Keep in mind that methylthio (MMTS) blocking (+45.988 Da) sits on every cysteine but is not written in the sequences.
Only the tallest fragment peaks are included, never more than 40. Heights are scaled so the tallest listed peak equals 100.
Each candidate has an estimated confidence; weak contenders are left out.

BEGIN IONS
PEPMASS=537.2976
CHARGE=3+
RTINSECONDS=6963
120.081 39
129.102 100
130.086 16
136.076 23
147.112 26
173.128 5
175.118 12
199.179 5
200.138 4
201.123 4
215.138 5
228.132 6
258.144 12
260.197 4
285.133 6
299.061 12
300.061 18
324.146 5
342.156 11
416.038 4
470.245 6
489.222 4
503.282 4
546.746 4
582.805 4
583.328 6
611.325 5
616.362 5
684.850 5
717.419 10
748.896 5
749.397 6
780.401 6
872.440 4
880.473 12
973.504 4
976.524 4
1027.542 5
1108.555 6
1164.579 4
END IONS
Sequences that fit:
1. IKGFHFYTLNLEK: firm, 99%
Modifications: none; Chemical formula: C78H116N18O19; Calculated monoisotopic mass: 1608.8664 Da; Share of listed intensity explained: 75%; Cleavages seen: 10 of 12; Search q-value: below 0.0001; From protein: Methylenetetrahydrofolate reductase 1 (MET12, P46151); Taxon: Saccharomyces cerevisiae; Precursor neutral mass: 1608.871 Da; Residues whose order the peaks leave open: G3-F4, L11-E12
Fragment annotation:
147.112: y1
503.282: y4
616.362: y5
717.419: y6
880.473: y7
1027.542: y8
582.805: y9++
684.850: y11++
748.896: y12++
583.328: b5
611.325: b10++
129.102: y1-H2O
130.086: y1-NH3
258.144: y2-H2O
200.138: internal LN-CO
215.138: internal TL
228.132: internal LN
285.133: internal FH
342.156: internal GFH
489.222: internal GFHF
120.081: imm. F
136.076: imm. Y
749.397: y12++ 13C

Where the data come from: The sample derives from Saccharomyces cerevisiae. Recorded for this sample: material: whole cell lysate, affinity pulldown eluate; medium: YPD; time: mid-exponential phase. Digest: trypsin. Instrument used: Q Exactive.